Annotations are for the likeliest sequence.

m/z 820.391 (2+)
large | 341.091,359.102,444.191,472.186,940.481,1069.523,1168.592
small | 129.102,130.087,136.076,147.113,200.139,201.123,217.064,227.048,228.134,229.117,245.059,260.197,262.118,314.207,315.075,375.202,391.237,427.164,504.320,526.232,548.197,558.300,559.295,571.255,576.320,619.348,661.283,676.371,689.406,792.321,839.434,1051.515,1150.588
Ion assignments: y1 +K 147.11; y2 +I 260.20; y3 +M 391.24; y4 +L 504.32; y5 +D 619.35; y6 +G 676.37; y7 +Y 839.43; y8 +T 940.48; y9 +E 1069.52; y10 +V 1168.59; b2 +C(+39.99)T 245.06; b3 +N 359.10; b4 +I 472.19; b5 +V 571.26; y1-H2O 129.10; y1-NH3 130.09; y9-H2O 1051.52; y10-H2O 1150.59; b2-H2O 227.05; b3-H2O 341.09; a2 217.06; a4 444.19; internal NI-CO 200.14; internal VE-CO 201.12; internal NI 228.13; internal VE 229.12; Y immonium 136.08
Assignment: C(+39.99)TNIVETYGDLMIK, 75% / something else, 25%
Measured neutral mass: 1638.767 Da

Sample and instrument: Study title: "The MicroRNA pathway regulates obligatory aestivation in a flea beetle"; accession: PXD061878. Sample source (organism): Psylliodes chrysocephalus. The protease here was trypsin. These are HCD spectra acquired on Q Exactive.